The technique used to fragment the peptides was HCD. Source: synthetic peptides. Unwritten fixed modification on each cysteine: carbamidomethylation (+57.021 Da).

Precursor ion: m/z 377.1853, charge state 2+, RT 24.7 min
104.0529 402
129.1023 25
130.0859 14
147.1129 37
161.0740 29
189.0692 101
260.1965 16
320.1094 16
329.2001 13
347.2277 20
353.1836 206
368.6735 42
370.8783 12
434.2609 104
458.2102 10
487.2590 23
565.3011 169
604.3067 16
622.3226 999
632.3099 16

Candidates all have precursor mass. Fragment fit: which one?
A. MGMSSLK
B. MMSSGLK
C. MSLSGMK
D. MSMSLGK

Best fit: A

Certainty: firm
Labelled peaks: 622.32: y6 | 104.05: imm. M | 565.30: y5 | 434.26: y4 | 189.07: b2 | 368.67: p-NH3²⁺ | 147.11: y1 | 161.07: a2 | 129.10: y1-H2O | 347.23: y3 | 260.20: y2 | 320.11: b3 | 604.31: y6-H2O | 130.09: y1-NH3